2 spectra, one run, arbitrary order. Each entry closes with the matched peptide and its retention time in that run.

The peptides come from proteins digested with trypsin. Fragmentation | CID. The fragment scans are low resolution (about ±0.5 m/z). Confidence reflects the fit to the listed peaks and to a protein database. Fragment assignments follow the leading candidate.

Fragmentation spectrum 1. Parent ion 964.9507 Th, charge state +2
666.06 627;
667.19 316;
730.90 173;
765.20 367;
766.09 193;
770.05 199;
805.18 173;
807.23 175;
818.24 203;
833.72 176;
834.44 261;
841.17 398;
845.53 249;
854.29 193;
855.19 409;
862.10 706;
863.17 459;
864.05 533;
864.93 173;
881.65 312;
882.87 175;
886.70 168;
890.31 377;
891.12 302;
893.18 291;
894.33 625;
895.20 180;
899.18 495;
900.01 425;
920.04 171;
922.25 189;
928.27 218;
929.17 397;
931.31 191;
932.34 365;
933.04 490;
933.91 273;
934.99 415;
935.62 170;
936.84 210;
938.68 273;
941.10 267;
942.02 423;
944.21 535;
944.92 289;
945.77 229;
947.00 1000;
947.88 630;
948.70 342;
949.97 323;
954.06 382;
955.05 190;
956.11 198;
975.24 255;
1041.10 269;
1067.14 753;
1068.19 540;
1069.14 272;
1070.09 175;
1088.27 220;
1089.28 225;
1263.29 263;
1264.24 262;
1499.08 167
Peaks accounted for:
  770.05 b7
  805.18 y9
  807.23 b17++
  841.17 b8
  862.10 y10
  863.17 y10 iso1
  954.06 b9
  955.05 b9 iso1
  975.24 y11
  1067.14 b10
  1068.19 b10 iso1
  1088.27 y12
Assignment: GM(ox)HNADQALLGGC(cam)SAGGLAL
Est. probability: 0.99
RT (min): 59.8

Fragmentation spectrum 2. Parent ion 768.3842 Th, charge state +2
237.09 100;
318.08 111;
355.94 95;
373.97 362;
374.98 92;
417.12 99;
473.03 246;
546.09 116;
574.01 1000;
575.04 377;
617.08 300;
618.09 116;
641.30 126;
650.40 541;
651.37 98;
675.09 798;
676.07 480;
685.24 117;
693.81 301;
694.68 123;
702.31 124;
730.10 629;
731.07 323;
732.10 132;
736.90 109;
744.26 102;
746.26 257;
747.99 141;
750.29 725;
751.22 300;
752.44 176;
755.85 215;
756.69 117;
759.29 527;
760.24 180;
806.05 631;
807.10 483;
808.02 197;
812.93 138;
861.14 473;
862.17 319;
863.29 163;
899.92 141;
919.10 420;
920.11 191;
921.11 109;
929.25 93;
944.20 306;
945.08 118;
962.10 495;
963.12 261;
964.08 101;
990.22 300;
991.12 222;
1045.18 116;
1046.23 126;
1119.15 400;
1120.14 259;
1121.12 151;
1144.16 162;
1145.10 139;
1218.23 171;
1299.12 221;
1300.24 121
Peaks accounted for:
  355.94 y3-H2O
  373.97 y3
  374.98 y3 iso1
  417.12 b4
  473.03 y4
  546.09 b5
  574.01 y5
  575.04 y5 iso1
  617.08 b6
  618.09 b6 iso1
  675.09 y6
  693.81 b13++
  730.10 b7
  731.07 b7 iso1
  759.29 prec-H2O++
  806.05 y7
  861.14 b8
  862.17 b8 iso1
  919.10 y8
  920.11 y8 iso1
  944.20 b9-H2O
  945.08 b9-H2O iso1
  962.10 b9
  963.12 b9 iso1
  990.22 y9
  991.12 y9 iso1
  1045.18 b10-H2O
  1119.15 y10
  1120.14 y10 iso1
  1218.23 y11
Assignment: FGIVEALMTTVHSM
Est. probability: 0.99
RT (min): 92.3